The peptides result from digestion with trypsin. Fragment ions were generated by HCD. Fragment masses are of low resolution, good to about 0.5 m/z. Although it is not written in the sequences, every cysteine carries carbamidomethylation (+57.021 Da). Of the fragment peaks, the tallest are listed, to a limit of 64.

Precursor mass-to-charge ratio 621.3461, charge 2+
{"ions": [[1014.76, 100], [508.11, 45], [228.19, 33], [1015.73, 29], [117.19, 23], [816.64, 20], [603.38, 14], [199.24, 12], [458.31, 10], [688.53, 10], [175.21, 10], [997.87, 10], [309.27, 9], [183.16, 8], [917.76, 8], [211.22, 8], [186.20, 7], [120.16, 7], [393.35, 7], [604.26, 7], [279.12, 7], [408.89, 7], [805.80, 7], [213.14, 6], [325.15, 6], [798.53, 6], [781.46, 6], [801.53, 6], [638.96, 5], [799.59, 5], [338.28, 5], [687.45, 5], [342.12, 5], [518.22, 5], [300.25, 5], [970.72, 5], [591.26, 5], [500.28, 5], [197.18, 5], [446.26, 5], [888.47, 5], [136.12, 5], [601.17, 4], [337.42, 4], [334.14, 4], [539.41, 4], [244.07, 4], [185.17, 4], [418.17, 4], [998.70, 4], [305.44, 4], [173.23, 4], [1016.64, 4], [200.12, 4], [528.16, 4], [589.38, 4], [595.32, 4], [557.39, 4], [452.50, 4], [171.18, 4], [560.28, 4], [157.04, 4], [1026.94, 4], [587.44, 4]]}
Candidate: VQPTQTEVALR - near certain
Formula: C53H92N16O18 | Calculated monoisotopic mass: 1240.6776 Da | Precursor error: +0.1 ppm | Explained intensity: 48% | Backbone bonds with an ion: 7 of 10 | Protein: VWFA domain-containing protein (DR_A0331, Q9RYI1) | Protein positions: 311-321 | Measured neutral mass: 1240.678 Da | Stretches of unproven order: V1-Q2, V8-L10
Fragment assignments: y9 = 1014.76, y9++ = 508.11, b2 = 228.19, y9 isotope = 1015.73, y7 = 816.64, y4 = 458.31, y6 = 688.53, y1 = 175.21, b2-NH3 = 211.22, b3 = 325.15, y7-H2O = 798.53, y5 = 587.44